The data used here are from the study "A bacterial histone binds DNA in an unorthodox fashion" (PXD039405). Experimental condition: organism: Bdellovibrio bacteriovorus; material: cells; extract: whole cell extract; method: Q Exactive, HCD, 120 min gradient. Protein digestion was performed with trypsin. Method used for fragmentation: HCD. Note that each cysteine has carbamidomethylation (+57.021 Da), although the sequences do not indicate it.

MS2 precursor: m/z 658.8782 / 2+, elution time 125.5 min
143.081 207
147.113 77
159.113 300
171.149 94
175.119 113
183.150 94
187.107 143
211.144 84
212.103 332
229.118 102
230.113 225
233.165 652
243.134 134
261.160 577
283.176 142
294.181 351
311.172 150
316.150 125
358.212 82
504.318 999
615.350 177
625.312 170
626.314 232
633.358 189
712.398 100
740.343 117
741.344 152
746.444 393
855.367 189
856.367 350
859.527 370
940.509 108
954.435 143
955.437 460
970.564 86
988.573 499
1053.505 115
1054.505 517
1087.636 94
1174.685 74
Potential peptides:
1. AASVELLEPIFK (0.99)
Molecular formula: C62H101N13O18 | Precursor error: +2.3 ppm | Bonds covered: 9 of 11 | Protein: Elongation factor G 1 (fusA1, Q6MJ13) | Position in protein: 602-613 | Taxon: Bdellovibrio bacteriovorus | Observed mass: 1315.742 Da | Order not fixed by the main ion series: P9-I10
Explained peaks:
504.32	y(4)
988.57	y(8)
746.44	y(6)
859.53	y(7)
294.18	y(2)
212.10	b(3)-H2O
159.11	int. SV-CO
230.11	b(3)
143.08	b(2)
633.36	y(5)
615.35	y(5)-H2O
311.17	b(4)-H2O
187.11	int. SV
243.13	int. EL
316.15	int. SVE
229.12	int. VE
183.15	int. PI-CO
1087.64	y(9)
970.56	y(8)-H2O
211.14	int. PI
358.21	int. PIF
147.11	y(1)
Likely co-fragmented peptide: FLVVDDFATMR/2 at m/z 657.33, with y(1) 175.12, b(2) 261.16, y(5) 625.31, y(6) 740.34, y(7) 855.37, y(8) 954.44, y(9) 1053.51